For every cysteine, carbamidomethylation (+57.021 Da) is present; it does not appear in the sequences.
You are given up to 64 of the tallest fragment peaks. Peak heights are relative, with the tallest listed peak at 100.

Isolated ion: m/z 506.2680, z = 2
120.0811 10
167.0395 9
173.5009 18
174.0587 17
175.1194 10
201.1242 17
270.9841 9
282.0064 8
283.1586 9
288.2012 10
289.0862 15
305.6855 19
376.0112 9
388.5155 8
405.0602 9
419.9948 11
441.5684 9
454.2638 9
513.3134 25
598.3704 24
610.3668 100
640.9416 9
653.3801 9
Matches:
1. (ac)-MDIPPLAGR: 0.99
Calculated mass: 1010.5219 Da; Error: -0.4 ppm; Explained intensity: 50%; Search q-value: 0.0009; Protein match: Transmembrane 6 superfamily member 2 (Tm6sf2, Q8R1J1); Taxon: Mus musculus; Precursor neutral mass: 1010.521 Da
Peaks accounted for: 174.0587 = b1, 175.1194 = y1, 289.0862 = b2, 305.6855 = y6^2, 513.3134 = y5, 610.3668 = y6

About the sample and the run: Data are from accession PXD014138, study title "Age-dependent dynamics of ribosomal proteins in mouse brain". Taxonomy: Mus musculus. Sample details: strain: CD-1 IGS. Enzyme: trypsin. What were the spectra measured on? Orbitrap Fusion.